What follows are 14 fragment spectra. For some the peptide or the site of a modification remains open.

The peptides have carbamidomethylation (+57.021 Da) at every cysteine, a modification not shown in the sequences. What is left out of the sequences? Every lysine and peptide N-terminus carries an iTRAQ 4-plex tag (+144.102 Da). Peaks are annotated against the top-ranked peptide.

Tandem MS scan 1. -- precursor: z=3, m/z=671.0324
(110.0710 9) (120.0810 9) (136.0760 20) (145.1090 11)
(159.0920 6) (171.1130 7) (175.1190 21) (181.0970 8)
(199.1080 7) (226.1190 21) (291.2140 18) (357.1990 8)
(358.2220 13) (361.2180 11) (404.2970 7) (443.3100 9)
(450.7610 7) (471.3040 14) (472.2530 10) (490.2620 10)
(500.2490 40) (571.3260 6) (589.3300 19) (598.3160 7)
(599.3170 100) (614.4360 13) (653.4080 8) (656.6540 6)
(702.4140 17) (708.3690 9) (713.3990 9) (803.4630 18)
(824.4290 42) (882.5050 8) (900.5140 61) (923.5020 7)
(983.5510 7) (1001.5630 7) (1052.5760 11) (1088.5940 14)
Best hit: no reliable match
Precursor neutral mass: 2010.075 Da

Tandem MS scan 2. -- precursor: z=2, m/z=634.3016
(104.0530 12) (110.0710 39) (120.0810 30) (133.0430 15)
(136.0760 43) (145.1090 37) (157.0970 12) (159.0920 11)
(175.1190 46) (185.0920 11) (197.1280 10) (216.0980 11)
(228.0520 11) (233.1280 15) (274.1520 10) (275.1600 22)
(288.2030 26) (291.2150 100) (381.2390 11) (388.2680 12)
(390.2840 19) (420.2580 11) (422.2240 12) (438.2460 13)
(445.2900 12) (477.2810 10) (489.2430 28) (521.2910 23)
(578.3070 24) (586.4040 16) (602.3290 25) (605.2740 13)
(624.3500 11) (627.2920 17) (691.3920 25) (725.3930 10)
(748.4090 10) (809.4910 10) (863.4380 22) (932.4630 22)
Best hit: unknown
Precursor neutral mass: 1266.589 Da

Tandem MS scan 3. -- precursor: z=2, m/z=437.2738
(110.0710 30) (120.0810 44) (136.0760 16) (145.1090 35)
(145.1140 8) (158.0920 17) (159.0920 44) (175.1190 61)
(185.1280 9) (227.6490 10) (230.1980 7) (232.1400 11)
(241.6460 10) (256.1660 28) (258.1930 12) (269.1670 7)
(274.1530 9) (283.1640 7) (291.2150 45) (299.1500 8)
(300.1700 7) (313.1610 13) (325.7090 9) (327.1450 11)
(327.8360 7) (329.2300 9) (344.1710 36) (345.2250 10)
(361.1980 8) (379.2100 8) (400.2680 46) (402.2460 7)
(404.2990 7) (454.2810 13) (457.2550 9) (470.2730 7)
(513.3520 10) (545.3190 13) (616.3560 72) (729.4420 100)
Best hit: no peptide assigned
Precursor neutral mass: 872.533 Da

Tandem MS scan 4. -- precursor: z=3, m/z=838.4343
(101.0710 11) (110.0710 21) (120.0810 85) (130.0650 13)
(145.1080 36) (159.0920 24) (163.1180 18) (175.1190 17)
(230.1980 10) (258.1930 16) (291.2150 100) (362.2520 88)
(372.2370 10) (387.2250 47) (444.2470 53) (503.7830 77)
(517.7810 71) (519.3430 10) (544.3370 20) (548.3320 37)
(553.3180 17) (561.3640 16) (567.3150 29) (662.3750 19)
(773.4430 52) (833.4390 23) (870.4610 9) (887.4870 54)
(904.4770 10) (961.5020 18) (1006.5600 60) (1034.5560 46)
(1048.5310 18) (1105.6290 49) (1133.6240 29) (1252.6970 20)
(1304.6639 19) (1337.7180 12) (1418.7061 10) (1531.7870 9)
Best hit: not identified
Precursor neutral mass: 2512.281 Da

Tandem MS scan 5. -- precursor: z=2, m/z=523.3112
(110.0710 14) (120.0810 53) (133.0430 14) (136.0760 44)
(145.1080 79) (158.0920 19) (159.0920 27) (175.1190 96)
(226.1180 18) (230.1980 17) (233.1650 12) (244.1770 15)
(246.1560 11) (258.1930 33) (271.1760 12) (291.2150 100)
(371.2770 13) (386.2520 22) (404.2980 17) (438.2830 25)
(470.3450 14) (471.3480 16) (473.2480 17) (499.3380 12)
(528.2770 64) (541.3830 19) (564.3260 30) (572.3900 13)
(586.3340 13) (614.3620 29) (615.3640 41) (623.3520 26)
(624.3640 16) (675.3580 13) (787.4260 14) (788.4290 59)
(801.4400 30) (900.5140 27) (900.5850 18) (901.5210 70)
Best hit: no reliable match
Precursor neutral mass: 1044.608 Da

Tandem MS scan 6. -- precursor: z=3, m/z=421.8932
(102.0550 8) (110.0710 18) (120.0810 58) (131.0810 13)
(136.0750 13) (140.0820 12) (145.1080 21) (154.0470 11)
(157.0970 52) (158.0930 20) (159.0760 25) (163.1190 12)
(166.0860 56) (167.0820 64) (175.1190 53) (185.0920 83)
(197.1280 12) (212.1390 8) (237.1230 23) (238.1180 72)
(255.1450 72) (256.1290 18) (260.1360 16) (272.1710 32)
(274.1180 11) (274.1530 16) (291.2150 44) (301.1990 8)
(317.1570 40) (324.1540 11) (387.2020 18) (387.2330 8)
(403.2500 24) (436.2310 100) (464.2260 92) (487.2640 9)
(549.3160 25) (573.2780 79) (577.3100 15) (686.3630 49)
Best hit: unassigned
Precursor neutral mass: 1262.658 Da

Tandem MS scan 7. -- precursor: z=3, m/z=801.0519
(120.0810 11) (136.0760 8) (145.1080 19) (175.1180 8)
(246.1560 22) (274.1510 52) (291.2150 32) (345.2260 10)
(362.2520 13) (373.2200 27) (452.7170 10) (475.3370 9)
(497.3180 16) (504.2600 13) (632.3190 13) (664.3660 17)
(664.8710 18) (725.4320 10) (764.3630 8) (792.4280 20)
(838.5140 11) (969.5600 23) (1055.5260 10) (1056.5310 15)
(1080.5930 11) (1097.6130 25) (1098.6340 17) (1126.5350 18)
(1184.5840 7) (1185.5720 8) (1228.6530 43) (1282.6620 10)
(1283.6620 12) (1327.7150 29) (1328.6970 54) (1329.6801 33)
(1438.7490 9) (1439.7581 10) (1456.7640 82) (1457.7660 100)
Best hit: none found
Precursor neutral mass: 2400.134 Da

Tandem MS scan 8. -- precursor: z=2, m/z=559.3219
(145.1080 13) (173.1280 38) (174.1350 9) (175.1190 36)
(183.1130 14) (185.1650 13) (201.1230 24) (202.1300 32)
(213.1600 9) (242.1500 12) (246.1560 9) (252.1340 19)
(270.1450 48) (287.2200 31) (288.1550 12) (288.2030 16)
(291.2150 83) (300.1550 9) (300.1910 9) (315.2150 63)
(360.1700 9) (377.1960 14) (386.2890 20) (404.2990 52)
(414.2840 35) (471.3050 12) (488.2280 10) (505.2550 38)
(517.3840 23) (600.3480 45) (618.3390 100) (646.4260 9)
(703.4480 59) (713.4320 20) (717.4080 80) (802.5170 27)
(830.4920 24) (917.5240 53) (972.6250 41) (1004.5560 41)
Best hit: unknown
Precursor neutral mass: 1116.629 Da

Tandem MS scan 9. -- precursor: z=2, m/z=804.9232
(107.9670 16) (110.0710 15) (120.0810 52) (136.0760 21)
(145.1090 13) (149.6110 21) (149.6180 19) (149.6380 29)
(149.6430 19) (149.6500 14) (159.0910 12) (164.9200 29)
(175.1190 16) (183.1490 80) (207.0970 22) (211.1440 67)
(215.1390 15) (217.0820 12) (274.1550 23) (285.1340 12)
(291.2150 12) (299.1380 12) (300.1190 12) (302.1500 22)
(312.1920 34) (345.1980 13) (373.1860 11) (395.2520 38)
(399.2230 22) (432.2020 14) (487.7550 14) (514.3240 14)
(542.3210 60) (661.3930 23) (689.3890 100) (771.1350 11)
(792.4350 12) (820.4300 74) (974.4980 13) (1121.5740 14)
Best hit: no peptide assigned
Precursor neutral mass: 1607.832 Da

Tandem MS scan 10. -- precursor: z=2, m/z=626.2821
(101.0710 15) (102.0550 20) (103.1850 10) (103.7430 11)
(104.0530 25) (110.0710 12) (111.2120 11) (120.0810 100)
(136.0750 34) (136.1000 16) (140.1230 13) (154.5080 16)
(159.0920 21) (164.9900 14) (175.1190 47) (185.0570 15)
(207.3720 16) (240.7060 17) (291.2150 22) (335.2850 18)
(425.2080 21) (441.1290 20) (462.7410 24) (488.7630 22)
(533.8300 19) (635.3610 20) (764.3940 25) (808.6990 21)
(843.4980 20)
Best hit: not identified
Precursor neutral mass: 1250.550 Da

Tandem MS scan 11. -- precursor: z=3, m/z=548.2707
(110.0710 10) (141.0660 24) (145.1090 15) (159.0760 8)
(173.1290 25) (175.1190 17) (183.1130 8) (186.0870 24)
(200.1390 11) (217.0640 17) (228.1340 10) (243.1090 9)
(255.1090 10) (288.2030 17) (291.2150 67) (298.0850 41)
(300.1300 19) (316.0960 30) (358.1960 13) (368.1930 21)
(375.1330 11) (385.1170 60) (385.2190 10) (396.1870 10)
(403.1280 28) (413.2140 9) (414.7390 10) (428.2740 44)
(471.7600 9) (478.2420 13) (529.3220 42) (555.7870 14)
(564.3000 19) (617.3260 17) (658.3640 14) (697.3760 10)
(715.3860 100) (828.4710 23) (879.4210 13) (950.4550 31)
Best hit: unidentified
Precursor neutral mass: 1641.790 Da

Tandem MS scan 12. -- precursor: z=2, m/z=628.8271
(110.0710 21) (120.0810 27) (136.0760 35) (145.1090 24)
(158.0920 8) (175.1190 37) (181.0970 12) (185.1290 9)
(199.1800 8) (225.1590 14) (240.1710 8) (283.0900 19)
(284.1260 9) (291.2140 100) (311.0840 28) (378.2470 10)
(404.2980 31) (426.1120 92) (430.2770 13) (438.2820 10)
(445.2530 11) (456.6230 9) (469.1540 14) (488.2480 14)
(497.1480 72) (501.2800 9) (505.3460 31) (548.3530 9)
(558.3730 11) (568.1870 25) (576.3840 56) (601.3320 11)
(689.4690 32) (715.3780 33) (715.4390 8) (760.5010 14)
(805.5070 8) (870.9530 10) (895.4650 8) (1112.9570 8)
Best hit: unassigned
Precursor neutral mass: 1255.640 Da

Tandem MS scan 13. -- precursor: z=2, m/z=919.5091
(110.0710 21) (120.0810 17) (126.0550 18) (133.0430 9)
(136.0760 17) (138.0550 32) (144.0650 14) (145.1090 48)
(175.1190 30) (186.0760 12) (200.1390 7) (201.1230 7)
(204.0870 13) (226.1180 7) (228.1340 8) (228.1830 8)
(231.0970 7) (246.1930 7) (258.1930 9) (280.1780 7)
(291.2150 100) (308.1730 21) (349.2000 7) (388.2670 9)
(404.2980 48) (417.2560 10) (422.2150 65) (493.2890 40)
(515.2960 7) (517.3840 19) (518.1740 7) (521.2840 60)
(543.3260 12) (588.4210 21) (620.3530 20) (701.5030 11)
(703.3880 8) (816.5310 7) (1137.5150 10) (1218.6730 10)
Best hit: none found
Precursor neutral mass: 1837.004 Da

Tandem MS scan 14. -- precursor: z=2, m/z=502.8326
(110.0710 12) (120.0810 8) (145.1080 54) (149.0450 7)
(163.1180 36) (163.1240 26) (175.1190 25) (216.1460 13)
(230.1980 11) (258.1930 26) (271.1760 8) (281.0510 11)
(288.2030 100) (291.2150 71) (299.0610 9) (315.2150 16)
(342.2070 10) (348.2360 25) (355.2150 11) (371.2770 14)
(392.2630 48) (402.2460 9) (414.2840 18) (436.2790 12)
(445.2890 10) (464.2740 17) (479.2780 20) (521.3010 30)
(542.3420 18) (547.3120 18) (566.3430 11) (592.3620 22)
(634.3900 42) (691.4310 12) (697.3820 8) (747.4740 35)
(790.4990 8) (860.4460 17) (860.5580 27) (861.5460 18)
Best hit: no reliable match
Precursor neutral mass: 1003.651 Da

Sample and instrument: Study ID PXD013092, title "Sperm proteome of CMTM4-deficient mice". Sample source (organism): Mus musculus. The sample: material: sperm; itraq mix: Cmtm4 knockout and wild type. Enzyme: trypsin. Acquisition was done on Q Exactive.